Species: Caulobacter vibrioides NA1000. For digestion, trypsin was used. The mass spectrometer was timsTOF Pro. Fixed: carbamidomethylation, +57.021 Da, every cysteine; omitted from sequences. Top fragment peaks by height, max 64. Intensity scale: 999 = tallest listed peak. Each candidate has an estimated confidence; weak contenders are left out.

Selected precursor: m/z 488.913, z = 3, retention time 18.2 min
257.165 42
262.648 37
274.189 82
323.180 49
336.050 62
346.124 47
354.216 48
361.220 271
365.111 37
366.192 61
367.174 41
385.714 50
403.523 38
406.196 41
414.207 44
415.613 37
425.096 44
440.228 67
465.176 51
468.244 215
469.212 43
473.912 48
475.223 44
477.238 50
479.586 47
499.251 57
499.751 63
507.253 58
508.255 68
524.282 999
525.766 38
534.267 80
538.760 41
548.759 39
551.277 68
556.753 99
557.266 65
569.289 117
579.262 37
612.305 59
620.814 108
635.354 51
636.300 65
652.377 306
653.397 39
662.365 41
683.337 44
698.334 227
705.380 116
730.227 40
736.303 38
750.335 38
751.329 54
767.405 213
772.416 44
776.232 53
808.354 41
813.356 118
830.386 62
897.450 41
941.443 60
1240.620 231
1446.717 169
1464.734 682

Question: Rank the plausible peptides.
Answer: (pyro)-QLKDTEDKYSVR (confident, 99%)

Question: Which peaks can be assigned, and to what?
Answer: 274.189 y2, 361.220 y3, 524.282 y4, 262.648 y4^2+, 652.377 y5, 767.405 y6, 499.251 y8^2+, 1240.620 y10, 620.814 y10^2+, 414.207 y10^3+, 468.244 b4, 569.289 b5, 698.334 b6, 813.356 b7, 941.443 b8, 257.165 y2-NH3, 507.253 y4-NH3, 635.354 y5-NH3, 612.305 y10-NH3^2+, 551.277 b5-H2O, 1464.734 precursor, 346.124 int(DTE), 499.751 y8^2+ M+1